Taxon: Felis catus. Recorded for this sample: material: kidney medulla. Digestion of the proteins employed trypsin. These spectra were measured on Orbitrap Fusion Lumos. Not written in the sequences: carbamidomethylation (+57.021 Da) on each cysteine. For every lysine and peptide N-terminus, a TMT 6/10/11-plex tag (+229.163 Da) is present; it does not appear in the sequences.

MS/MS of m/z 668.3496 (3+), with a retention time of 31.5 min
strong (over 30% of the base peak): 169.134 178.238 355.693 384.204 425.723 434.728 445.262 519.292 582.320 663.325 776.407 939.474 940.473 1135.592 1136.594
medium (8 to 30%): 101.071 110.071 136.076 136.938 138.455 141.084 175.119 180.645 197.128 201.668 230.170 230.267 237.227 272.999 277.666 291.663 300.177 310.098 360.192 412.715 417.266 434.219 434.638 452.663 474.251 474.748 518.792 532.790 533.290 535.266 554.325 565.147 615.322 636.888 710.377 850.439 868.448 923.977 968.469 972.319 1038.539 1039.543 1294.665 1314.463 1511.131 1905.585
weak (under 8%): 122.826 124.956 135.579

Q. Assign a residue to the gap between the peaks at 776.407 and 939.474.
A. For a gap of 163.067, the match is tyrosine (Y), with residue mass 163.063.

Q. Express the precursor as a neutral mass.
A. First m/z − 1.00728, then × 3: 2002.027 Da.

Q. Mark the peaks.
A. 425.723 -> b6-18^2 | 663.325 -> y7 | 582.320 -> b3 | 939.474 -> y9 | 384.204 -> b5^2 | 1135.592 -> y11 | 776.407 -> y8 | 355.693 -> b4^2 | 434.728 -> b6^2 | 445.262 -> b2 | 169.134 -> internal-PV-28 | 868.448 -> b6 | 533.290 -> b8^2 13C | 554.325 -> a3 | 110.071 -> Imm-H | 230.170 -> intact tag | 197.128 -> internal-PV | 175.119 -> y1 | 532.790 -> b8^2 | 850.439 -> b6-18 | 360.192 -> internal-PVY | 535.266 -> y5 | 1038.539 -> y10 | 136.076 -> Imm-Y | 710.377 -> b4 | 291.663 -> b3^2 | 434.219 -> y4 | 417.266 -> a2 | 474.251 -> b7-18^2 | 101.071 -> Imm-Q

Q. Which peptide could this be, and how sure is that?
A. {"SQHQGTPVYLGATAGMR": "99%"}

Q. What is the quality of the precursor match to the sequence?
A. The deviation from the calculated m/z of 668.3492 is +0.6 ppm.

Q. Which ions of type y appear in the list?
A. y1, y4, y5, y7, y8, y9, y10 and y11.